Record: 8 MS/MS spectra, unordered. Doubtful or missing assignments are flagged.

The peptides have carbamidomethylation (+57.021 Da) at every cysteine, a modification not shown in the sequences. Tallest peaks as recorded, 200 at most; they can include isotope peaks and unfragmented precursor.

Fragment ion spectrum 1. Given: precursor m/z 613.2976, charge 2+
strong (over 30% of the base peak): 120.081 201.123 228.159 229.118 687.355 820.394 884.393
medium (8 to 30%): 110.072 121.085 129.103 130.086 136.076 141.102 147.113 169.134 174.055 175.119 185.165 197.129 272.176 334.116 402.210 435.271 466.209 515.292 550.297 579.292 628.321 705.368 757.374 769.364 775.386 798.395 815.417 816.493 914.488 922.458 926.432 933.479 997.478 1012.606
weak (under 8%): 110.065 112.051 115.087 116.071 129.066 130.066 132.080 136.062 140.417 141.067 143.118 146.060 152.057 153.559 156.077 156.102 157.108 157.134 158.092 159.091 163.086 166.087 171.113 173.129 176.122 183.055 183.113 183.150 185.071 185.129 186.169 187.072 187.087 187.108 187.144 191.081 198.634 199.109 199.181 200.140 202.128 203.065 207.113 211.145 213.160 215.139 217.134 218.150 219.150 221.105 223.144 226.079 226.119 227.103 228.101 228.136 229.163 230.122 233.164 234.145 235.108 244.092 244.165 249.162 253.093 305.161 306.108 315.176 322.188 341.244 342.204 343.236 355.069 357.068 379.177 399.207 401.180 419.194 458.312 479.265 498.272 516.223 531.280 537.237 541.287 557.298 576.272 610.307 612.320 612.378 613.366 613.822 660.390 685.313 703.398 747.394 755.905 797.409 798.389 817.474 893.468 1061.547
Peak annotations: 157.108 -> y1-18; 158.092 -> y1-17; 159.091 -> imm W; 175.119 -> y1; 176.122 -> y1+i; 201.123 -> a2; 202.128 -> a2+i; 229.118 -> b2; 230.122 -> b2+i; 315.176 -> y3-64; 342.204 -> b3; 379.177 -> y3; 402.210 -> y4-64; 419.194 -> int(IDW[Trp->Kynurenin]); 466.209 -> y4; 515.292 -> y5-64; 579.292 -> y5; 705.368 -> y6-64; 769.364 -> y6; 820.394 -> y7-64; 884.393 -> y7; 933.479 -> y8-64; 997.478 -> y8
Best hit: DLIDW[Trp->Kynurenin]ISGM[Oxidation]R 0.90

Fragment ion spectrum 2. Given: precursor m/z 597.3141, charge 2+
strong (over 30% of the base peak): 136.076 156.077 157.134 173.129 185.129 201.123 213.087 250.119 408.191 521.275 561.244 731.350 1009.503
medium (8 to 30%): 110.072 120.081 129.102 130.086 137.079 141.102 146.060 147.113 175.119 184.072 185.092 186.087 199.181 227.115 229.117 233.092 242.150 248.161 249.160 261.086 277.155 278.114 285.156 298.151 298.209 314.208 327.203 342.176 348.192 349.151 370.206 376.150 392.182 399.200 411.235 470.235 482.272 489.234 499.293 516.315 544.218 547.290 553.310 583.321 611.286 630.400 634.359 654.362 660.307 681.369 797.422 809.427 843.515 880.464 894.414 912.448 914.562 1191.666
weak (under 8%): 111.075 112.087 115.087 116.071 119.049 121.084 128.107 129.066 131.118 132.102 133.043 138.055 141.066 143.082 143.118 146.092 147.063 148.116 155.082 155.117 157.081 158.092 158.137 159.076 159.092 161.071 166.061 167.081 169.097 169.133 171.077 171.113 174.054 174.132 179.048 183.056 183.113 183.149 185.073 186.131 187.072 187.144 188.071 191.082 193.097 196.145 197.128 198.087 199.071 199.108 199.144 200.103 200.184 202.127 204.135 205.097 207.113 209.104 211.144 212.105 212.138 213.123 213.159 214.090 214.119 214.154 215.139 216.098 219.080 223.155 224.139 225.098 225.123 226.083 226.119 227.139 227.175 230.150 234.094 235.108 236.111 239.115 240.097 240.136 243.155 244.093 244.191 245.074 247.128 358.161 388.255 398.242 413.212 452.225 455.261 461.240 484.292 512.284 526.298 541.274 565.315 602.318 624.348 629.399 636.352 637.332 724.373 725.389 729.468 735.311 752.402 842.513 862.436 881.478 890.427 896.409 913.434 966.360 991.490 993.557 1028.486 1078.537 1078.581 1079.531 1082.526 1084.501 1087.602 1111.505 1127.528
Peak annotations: 129.102 -> y1-18; 130.086 -> y1-17; 133.043 -> imm C(cam); 136.076 -> imm Y; 137.079 -> imm Y+i; 147.113 -> y1; 148.116 -> y1+i; 157.134 -> a2; 158.137 -> a2+i; 185.129 -> b2; 186.131 -> b2+i; 230.150 -> y2-18; 248.161 -> y2; 376.150 -> int(PDY); 392.182 -> int(DYI); 408.191 -> y3; 489.234 -> int(PDYI); 521.275 -> y4; 602.318 -> int(PDYIL); 634.359 -> y5; 797.422 -> y6; 912.448 -> y7; 991.490 -> y8-18; 1009.503 -> y8
Best hit: IAPDYILCTK 0.99

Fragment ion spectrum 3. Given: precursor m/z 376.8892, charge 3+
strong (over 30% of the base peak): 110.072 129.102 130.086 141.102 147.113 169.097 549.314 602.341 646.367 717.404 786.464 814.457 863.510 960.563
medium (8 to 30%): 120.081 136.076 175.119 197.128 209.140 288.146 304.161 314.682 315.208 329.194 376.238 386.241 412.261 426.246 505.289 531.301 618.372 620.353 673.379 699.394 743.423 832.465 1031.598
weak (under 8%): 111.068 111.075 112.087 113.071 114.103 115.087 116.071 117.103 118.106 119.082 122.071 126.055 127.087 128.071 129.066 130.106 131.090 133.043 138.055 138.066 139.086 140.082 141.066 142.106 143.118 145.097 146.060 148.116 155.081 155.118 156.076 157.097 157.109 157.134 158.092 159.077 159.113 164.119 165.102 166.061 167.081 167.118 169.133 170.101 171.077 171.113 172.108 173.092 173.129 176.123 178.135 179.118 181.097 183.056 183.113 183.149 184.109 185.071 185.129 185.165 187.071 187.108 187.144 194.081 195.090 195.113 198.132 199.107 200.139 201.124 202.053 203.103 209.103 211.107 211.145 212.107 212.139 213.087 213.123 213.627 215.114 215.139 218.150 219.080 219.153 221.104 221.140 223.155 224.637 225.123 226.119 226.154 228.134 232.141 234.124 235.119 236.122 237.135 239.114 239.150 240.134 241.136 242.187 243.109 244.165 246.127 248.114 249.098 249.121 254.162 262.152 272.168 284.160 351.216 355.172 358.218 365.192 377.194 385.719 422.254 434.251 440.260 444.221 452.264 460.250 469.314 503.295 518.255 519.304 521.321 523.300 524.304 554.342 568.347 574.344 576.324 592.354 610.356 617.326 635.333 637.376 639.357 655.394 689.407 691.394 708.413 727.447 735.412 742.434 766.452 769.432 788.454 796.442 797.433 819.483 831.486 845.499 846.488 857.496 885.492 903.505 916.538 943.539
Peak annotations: 112.087 -> imm R-17; 129.102 -> y1-18; 130.086 -> y1-17; 130.106 -> y1-18+i; 131.090 -> y1-17+i; 141.102 -> a2; 142.106 -> a2+i; 147.113 -> y1; 148.116 -> y1+i; 169.097 -> b2; 170.101 -> b2+i; 200.139 -> y2-18; 201.124 -> y2-17; 218.150 -> y2; 219.153 -> y2+i; 351.216 -> int(PPR); 422.254 -> int(APPR); 452.264 -> int(PRPT); 519.304 -> b5; 549.314 -> int(PPRPT); 610.356 -> y6; 646.367 -> int(PPRPTP); 689.407 -> a7; 699.394 -> b7-18; 717.404 -> b7; 766.452 -> y7; 786.464 -> a8; 796.442 -> b8-18; 797.433 -> b8-17; 814.457 -> b8; 845.499 -> y8-18; 846.488 -> y8-17; 863.510 -> y8; 943.539 -> y9-17; 960.563 -> y9; 1031.598 -> y10
Best hit: PAPPRPTPPAK 0.99

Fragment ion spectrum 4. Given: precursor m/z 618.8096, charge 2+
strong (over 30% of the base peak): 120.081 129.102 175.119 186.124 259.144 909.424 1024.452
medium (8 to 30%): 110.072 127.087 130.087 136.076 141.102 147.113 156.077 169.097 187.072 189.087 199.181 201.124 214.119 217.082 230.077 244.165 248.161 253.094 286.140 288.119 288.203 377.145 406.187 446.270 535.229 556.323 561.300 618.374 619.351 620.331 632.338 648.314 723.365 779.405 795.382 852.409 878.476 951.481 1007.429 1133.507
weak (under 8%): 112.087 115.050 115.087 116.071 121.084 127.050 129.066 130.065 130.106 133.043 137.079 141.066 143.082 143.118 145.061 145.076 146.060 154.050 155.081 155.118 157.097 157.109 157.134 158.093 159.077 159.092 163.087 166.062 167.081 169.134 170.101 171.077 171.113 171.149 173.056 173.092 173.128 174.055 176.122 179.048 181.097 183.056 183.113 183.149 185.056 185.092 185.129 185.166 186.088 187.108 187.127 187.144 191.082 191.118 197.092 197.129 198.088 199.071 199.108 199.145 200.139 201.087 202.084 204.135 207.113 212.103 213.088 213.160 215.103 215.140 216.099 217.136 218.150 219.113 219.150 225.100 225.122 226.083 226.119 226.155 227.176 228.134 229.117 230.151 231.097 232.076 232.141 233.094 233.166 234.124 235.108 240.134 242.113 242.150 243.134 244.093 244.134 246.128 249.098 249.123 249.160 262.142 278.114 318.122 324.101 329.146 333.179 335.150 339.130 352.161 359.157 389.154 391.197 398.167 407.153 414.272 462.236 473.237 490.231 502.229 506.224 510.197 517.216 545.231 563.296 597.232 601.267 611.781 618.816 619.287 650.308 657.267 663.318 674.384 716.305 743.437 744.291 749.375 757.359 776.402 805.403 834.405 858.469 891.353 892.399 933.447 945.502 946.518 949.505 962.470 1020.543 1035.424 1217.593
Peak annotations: 129.102 -> y1-18; 130.087 -> y1-17; 130.106 -> y1-18+i; 147.113 -> y1; 159.077 -> a2; 159.092 -> imm W; 187.072 -> b2; 244.134 -> y2-18; 262.142 -> y2; 286.140 -> b3; 333.179 -> y3; 723.365 -> y6; 834.405 -> y7-18; 852.409 -> y7; 951.481 -> y8
Best hit: ADVVESW[Trp->Kynurenin]IADK 0.30

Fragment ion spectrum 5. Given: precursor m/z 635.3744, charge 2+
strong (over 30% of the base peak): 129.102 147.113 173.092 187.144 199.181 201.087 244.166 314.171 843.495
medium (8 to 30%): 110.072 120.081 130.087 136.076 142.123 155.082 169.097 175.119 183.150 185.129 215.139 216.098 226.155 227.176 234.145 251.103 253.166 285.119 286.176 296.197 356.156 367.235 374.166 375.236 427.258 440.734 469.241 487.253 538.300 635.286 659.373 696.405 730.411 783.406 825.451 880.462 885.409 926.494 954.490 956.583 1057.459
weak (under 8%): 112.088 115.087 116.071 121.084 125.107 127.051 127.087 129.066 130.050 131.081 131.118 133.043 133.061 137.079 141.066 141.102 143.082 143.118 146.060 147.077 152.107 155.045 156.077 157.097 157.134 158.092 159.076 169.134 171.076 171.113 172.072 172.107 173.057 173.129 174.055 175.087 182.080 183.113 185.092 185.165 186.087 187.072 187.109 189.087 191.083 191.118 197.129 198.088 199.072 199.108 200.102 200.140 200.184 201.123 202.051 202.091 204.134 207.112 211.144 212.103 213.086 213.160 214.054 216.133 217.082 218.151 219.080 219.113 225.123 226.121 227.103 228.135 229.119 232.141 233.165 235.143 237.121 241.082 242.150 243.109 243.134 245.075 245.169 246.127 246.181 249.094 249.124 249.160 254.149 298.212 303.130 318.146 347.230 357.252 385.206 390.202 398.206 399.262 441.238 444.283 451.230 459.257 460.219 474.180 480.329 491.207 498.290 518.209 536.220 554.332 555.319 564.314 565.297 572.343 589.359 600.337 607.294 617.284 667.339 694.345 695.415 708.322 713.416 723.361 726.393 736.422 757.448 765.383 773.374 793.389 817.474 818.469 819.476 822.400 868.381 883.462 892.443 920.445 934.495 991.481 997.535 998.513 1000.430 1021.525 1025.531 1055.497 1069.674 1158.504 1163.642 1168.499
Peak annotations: 129.102 -> y1-18; 130.087 -> y1-17; 147.113 -> y1; 173.092 -> a2; 201.087 -> b2; 202.091 -> b2+i; 226.155 -> y2-18; 244.166 -> y2; 245.169 -> y2+i; 285.119 -> int(SQS-18); 286.176 -> a3; 298.212 -> int(ILA); 303.130 -> int(SQS); 314.171 -> b3; 357.252 -> y3; 374.166 -> int(ASQS); 399.262 -> a4; 427.258 -> b4; 444.283 -> y4; 554.332 -> y5-18; 555.319 -> y5-17; 572.343 -> y5; 659.373 -> y6; 730.411 -> y7; 843.495 -> y8; 956.583 -> y9; 1069.674 -> y10
Best hit: AEIILASQSIPK 0.99

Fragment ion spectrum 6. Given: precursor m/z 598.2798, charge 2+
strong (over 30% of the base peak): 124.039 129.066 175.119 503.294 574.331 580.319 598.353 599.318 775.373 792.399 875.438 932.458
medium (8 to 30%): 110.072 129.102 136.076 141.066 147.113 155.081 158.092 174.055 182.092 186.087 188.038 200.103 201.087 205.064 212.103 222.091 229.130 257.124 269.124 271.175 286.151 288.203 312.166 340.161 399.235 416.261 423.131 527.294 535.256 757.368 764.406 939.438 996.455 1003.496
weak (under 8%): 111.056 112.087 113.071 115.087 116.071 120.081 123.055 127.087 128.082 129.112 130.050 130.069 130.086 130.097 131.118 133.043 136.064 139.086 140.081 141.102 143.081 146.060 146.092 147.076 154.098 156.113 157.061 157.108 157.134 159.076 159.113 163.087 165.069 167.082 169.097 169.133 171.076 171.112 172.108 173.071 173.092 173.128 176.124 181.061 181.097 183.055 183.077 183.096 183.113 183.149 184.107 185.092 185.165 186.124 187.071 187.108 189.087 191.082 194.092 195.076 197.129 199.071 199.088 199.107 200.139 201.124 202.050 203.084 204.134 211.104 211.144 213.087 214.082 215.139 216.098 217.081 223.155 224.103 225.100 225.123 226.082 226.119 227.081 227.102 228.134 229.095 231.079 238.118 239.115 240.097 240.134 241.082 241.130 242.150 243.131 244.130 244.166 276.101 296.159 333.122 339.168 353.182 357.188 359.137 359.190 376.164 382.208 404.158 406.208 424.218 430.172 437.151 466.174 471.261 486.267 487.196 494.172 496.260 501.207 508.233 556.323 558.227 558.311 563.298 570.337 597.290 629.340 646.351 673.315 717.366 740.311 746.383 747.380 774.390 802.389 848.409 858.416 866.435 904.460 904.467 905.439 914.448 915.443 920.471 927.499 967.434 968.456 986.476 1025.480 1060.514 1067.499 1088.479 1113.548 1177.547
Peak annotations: 111.056 -> b2-18; 112.087 -> imm R-17; 129.066 -> b2; 129.112 -> imm R; 141.066 -> int(AS-18); 157.108 -> y1-18; 158.092 -> y1-17; 159.076 -> int(AS); 172.108 -> a3; 175.119 -> y1; 176.124 -> y1+i; 182.092 -> b3-18; 183.096 -> b3-18+i; 186.087 -> int(GAG); 200.103 -> b3; 205.064 -> int(GM[Oxidation]); 216.098 -> int(SQ); 229.130 -> a4; 239.115 -> b4-18; 242.150 -> int(QI); 257.124 -> b4; 271.175 -> y2-17; 276.101 -> int(AGM[Oxidation]); 288.203 -> y2; 333.122 -> int(GAGM[Oxidation]); 340.161 -> b5-64; 376.164 -> a5; 399.235 -> y3-17; 404.158 -> b5; 416.261 -> y3; 423.131 -> int(GM[Oxidation]W[Dioxidation]); 437.151 -> int(M[Oxidation]W[Dioxidation]A); 486.267 -> y4-17; 494.172 -> int(AGM[Oxidation]W[Dioxidation]); 503.294 -> y4; 556.323 -> y5-18; 558.227 -> b6-64; 574.331 -> y5; 774.390 -> y6-18; 775.373 -> y6-17; 792.399 -> y6; 875.438 -> y7-64; 932.458 -> y8-64; 939.438 -> y7; 996.455 -> y8; 1003.496 -> y9-64; 1060.514 -> y10-64; 1067.499 -> y9
Best hit: AGAGM[Oxidation]W[Dioxidation]ASQIR 0.90

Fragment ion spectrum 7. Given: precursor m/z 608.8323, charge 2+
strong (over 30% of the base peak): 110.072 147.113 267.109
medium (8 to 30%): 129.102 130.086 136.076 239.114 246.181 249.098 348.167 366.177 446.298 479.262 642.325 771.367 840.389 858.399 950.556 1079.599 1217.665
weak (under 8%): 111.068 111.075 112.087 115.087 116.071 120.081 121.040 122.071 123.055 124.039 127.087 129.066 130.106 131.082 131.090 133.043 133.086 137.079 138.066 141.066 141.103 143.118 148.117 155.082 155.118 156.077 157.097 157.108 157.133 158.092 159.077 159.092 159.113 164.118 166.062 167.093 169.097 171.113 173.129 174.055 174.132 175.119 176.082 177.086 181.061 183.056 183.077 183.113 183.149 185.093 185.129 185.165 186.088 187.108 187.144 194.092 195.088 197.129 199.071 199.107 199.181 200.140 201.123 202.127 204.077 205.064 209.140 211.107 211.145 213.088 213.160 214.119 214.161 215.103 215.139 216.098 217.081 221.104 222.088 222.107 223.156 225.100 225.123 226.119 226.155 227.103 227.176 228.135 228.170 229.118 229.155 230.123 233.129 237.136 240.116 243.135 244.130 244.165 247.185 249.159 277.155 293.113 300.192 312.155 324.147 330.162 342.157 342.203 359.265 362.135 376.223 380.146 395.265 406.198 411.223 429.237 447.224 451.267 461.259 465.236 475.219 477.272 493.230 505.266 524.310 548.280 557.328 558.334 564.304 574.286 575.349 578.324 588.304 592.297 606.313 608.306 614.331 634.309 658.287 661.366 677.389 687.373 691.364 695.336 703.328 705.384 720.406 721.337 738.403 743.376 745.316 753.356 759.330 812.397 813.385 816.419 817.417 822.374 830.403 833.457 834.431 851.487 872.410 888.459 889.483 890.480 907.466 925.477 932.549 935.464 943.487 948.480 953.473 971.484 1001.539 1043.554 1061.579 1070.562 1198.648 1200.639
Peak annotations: 110.072 -> imm H; 111.075 -> imm H+i; 129.102 -> y1-18; 130.086 -> y1-17; 130.106 -> y1-18+i; 131.090 -> y1-17+i; 136.076 -> imm Y; 137.079 -> imm Y+i; 147.113 -> y1; 148.117 -> y1+i; 173.129 -> int(SL-28); 174.132 -> int(SL-28)+i; 183.113 -> int(SL-18); 185.165 -> int(VI-28); 199.071 -> int(ES-18); 201.123 -> int(SL); 202.127 -> int(SL)+i; 211.107 -> int(EV-18); 213.160 -> int(VI); 214.161 -> int(VI)+i; 217.081 -> int(ES); 228.170 -> y2-18; 229.118 -> int(EV); 229.155 -> y2-17; 230.123 -> int(EV)+i; 239.114 -> a2; 240.116 -> a2+i; 246.181 -> y2; 247.185 -> y2+i; 249.098 -> b2-18; 249.159 -> int(IY-28); 267.109 -> b2; 277.155 -> int(IY); 293.113 -> int(YE); 300.192 -> int(SLV); 342.203 -> int(EVI); 348.167 -> b3-18; 359.265 -> y3; 362.135 -> int(YES-18); 366.177 -> b3; 376.223 -> int(VIY); 380.146 -> int(YES); 406.198 -> int(IYE); 429.237 -> int(ESLV); 446.298 -> y4; 451.267 -> a4; 479.262 -> b4; 493.230 -> int(IYES); 505.266 -> int(EVIY); 557.328 -> y5-18; 614.331 -> a5; 642.325 -> b5; 738.403 -> y6; 743.376 -> a6; 753.356 -> b6-18; 771.367 -> b6; 830.403 -> a7; 840.389 -> b7-18; 851.487 -> y7; 858.399 -> b7; 932.549 -> y8-18; 943.487 -> a8; 950.556 -> y8; 953.473 -> b8-18; 971.484 -> b8; 1061.579 -> y9-18; 1070.562 -> b9; 1079.599 -> y9
Best hit: HEVIYESLVK 0.99

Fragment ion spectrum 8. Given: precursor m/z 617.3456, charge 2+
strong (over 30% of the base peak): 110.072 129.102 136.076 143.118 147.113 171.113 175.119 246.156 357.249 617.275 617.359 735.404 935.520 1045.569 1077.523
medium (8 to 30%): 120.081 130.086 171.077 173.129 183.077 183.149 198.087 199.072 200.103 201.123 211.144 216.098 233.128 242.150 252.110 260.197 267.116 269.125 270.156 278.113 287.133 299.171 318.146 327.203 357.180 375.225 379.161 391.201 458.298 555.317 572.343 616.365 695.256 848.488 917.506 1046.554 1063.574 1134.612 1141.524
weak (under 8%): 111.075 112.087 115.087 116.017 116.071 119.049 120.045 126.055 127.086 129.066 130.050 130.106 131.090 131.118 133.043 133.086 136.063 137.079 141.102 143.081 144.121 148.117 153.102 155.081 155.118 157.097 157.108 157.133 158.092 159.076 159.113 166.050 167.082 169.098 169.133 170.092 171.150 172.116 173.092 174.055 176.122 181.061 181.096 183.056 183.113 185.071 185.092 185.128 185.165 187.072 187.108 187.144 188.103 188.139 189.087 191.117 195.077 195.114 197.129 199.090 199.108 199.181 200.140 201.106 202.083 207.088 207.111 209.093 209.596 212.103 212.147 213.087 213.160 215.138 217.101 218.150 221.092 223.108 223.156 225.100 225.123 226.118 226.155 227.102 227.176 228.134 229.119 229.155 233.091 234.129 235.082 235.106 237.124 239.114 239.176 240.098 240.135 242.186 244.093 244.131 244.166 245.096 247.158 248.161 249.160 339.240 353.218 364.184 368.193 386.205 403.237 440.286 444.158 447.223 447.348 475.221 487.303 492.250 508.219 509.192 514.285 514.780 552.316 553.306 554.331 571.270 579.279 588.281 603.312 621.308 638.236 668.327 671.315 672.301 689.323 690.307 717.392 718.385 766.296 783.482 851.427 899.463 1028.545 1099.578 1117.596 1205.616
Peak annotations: 129.102 -> y1-18; 130.086 -> y1-17; 130.106 -> y1-18+i; 131.090 -> y1-17+i; 136.076 -> imm Y; 137.079 -> imm Y+i; 143.118 -> a2; 144.121 -> a2+i; 147.113 -> y1; 148.117 -> y1+i; 153.102 -> b2-18; 171.113 -> b2; 172.116 -> b2+i; 173.129 -> int(SL-28); 181.096 -> int(TP-18); 183.113 -> int(SL-18); 183.149 -> int(PI-28); 188.103 -> int(QS-28); 198.087 -> int(QS-18); 199.090 -> int(QS-18)+i; 199.108 -> int(TP); 200.103 -> int(AQ); 201.106 -> int(AQ)+i; 201.123 -> int(SL); 211.144 -> int(PI); 212.147 -> int(PI)+i; 216.098 -> int(QS); 217.101 -> int(QS)+i; 242.186 -> y2-18; 260.197 -> y2; 269.125 -> int(AQS-18); 278.113 -> int(YN); 287.133 -> int(AQS); 299.171 -> b3; 339.240 -> y3-18; 357.249 -> y3; 368.193 -> b4-18; 379.161 -> int(YNT); 386.205 -> b4; 391.201 -> int(LYN); 440.286 -> y4-18; 458.298 -> y4; 554.331 -> y5-18; 555.317 -> y5-17; 572.343 -> y5; 717.392 -> y6-18; 735.404 -> y6; 848.488 -> y7; 917.506 -> y8-18; 935.520 -> y8; 1045.569 -> y9-18; 1046.554 -> y9-17; 1063.574 -> y9; 1117.596 -> y10-17; 1134.612 -> y10
Best hit: VAQSLYNTPIK 0.99

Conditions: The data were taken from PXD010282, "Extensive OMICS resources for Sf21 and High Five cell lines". The study covers Spodoptera frugiperda and Trichoplusia ni. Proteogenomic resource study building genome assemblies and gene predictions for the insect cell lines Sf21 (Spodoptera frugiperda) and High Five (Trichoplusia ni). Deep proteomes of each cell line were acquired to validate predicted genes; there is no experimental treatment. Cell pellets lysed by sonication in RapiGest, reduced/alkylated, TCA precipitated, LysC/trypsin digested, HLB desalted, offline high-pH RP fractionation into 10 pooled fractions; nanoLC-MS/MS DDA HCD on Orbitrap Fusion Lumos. The proteins were cleaved with trypsin. Multiply charged fragments may be listed at their singly charged m/z, since the data were charge-deconvoluted.